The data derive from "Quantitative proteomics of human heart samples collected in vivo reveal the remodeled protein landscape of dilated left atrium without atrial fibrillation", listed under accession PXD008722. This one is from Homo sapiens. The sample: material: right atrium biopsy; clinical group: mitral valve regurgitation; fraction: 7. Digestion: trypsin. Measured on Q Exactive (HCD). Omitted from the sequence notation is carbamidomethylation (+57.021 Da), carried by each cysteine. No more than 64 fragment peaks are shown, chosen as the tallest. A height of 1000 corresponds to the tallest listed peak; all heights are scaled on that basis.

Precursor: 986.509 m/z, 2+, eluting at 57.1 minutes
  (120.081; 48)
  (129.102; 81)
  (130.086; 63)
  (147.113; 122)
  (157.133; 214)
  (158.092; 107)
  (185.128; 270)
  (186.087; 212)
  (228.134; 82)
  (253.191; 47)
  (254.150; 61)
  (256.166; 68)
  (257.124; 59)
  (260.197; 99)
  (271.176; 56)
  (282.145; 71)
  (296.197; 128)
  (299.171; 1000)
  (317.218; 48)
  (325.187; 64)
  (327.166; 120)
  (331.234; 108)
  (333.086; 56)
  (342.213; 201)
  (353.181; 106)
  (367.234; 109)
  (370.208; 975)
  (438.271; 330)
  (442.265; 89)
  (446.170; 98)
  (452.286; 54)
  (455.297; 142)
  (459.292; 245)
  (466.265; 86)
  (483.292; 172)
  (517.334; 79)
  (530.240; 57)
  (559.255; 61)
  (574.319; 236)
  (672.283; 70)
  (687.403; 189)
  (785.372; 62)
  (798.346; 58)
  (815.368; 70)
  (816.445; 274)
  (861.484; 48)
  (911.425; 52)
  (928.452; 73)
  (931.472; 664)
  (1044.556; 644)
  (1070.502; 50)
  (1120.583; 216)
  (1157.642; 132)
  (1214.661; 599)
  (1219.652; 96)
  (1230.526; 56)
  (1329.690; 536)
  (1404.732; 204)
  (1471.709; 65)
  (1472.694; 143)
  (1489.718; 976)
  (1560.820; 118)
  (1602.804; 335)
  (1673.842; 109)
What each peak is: y1 at 147.113, y2 at 260.197, y3 at 331.234, y4 at 459.292, y5 at 574.319, y6 at 687.403, y7 at 816.445, y8 at 931.472, y9 at 1044.556, y10 at 1157.642, y11 at 1214.661, y12 at 1329.690, y13 at 1489.718, y14 at 1602.804, y15 at 1673.842, b2 at 185.128, b3 at 299.171, b4 at 370.208, b5 at 483.292, b8 at 815.368, b9 at 928.452, y1-H2O at 129.102, y1-NH3 at 130.086, y4-NH3 at 442.265, y13-H2O at 1471.709, y13-NH3 at 1472.694, b3-NH3 at 282.145, b4-NH3 at 353.181, b5-NH3 at 466.265, b8-NH3 at 798.346, b9-NH3 at 911.425, a2 at 157.133, a3 at 271.176, a4 at 342.213, a5 at 455.297, internal-NA-CO at 158.092, internal-NA at 186.087, internal-LN at 228.134, internal-CDG at 333.086, internal-LCDG at 446.170
Peptide: ALNALCDGLIDELN[Deamidated]QALK
Match confidence: confident
Formula: C84H142N22O30S | Theoretical neutral mass: 1970.9983 Da | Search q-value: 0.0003 | Protein: Enoyl-CoA hydratase, mitochondrial (ECHS1, P30084) | Position in protein: 57-74 | Protein's organism: Homo sapiens | Measured neutral mass: 1971.003 Da | Order not fixed by the main ion series: A1-L2